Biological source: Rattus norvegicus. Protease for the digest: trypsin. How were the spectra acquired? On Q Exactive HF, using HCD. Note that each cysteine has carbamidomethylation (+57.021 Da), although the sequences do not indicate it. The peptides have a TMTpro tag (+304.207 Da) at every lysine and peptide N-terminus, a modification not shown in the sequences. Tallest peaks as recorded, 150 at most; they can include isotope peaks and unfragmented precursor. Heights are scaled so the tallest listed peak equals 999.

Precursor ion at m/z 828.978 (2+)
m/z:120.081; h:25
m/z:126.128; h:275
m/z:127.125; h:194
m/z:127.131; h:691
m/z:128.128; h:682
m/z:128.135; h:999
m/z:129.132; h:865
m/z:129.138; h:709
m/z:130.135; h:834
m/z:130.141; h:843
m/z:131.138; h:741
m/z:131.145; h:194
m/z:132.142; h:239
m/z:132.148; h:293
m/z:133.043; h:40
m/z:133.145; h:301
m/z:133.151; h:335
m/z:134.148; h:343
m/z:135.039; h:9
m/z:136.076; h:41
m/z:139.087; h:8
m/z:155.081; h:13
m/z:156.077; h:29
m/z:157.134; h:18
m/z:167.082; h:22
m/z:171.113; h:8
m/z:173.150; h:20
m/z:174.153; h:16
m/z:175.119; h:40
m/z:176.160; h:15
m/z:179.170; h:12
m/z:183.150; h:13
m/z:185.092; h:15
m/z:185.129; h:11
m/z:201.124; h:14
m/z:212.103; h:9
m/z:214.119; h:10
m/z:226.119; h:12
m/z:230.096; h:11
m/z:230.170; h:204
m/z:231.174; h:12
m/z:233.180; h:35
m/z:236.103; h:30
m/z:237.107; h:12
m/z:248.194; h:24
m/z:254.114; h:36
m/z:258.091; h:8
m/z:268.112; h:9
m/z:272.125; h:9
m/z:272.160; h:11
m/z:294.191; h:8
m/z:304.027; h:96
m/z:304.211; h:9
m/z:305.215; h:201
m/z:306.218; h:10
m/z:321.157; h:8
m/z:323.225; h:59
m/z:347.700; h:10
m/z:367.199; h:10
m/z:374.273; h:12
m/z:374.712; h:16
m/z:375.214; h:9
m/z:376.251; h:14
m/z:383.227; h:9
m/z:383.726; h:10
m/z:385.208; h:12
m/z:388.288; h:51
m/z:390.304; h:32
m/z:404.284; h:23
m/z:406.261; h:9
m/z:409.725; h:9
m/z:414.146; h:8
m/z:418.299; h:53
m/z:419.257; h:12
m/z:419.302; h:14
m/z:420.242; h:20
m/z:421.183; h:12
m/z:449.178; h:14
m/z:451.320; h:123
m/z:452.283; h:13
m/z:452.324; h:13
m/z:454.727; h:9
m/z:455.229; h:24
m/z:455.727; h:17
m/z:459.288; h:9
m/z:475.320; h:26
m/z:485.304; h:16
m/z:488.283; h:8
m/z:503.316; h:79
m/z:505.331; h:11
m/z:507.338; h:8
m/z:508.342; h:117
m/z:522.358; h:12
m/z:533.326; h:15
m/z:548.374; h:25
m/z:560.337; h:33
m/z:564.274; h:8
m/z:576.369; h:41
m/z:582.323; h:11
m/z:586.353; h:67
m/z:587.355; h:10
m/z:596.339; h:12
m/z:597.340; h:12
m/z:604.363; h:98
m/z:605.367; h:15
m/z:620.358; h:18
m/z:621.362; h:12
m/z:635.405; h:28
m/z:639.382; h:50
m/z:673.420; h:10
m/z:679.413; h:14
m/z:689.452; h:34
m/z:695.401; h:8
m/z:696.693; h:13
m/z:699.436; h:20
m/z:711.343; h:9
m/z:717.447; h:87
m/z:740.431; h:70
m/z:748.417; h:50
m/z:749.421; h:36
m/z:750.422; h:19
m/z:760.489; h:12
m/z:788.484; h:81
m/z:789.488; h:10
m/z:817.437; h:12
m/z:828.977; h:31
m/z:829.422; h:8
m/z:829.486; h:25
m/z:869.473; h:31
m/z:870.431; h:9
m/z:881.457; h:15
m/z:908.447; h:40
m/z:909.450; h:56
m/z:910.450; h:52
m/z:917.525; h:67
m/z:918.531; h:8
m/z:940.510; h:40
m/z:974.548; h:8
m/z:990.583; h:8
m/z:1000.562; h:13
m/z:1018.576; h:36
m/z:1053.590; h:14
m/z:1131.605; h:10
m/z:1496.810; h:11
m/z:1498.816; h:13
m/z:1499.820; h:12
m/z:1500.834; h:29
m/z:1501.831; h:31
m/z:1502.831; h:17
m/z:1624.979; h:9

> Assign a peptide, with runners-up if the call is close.
PTTLAETMGK
Confidence in the match: confident

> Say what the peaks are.
126.13	reporter ion
127.13	reporter ion
127.13	reporter ion
128.13	reporter ion
128.14	reporter ion
129.13	reporter ion
129.14	reporter ion
130.14	reporter ion
130.14	reporter ion
131.14	reporter ion
131.15	reporter ion
132.14	reporter ion
132.15	reporter ion
133.15	reporter ion
133.15	reporter ion
134.15	reporter ion
305.22	cleaved tag
306.22	cleaved tag 13C
374.27	a1
451.32	y1
452.32	y1 13C
475.32	a2
485.30	b2-H2O
503.32	b2
508.34	y2
576.37	a3
586.35	b3-H2O
587.36	b3-H2O 13C
604.36	b3
605.37	b3 13C
639.38	y3
689.45	a4
699.44	b4-H2O
717.45	b4
740.43	y4
760.49	a5
788.48	b5
789.49	b5 13C
828.98	p^2
829.49	p^2 13C
869.47	y5
917.53	b6
918.53	b6 13C
940.51	y6
990.58	a7
1000.56	b7-H2O
1018.58	b7
1053.59	y7
1131.61	b8-H2O

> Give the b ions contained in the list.
b2, b3, b4, b5, b6 and b7.